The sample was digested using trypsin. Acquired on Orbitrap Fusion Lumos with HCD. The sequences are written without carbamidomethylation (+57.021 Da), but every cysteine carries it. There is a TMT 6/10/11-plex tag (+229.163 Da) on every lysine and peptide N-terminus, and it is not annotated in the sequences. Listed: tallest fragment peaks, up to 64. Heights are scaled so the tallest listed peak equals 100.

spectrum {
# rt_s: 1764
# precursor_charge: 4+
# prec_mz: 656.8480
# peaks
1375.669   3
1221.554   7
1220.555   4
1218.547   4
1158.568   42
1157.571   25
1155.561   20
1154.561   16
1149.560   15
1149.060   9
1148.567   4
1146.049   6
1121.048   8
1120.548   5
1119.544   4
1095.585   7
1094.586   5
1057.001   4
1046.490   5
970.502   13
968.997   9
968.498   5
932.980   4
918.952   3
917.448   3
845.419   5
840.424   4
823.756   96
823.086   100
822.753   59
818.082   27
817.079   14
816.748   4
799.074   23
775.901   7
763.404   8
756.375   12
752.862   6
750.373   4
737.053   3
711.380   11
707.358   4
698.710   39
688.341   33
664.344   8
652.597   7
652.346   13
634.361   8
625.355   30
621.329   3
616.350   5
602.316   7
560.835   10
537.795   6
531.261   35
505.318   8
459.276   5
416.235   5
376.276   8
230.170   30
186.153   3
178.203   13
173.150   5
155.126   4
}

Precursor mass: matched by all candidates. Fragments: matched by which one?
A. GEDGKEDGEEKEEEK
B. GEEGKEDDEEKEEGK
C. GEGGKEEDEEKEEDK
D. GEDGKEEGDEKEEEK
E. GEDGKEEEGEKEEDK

Candidate D, GEDGKEEGDEKEEEK. The b and y ion matches total 20 for A, 7 for B, 4 for C, 22 for D and 11 for E.

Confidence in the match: confident, 99%
Peak assignments: 230.170 whole tag | 376.276 y1+ | 416.235 b2+ | 505.318 y2+ | 531.261 b3+ | 537.795 b6++ | 560.835 y5++ | 602.316 b7++ | 616.350 y3-H2O+ | 621.329 b11+++ | 625.355 y6++ | 634.361 y3+ | 652.346 p-H2O++++ | 652.597 p-NH3++++ | 664.344 b12+++ | 688.341 b9++ | 698.710 y12+++ | 707.358 b13+++ | 711.380 y8++ | 737.053 y13+++ | 750.373 b14+++ | 752.862 b10++ | 763.404 y4+ | 775.901 y9++ | 840.424 y10++ | 1375.669 b9+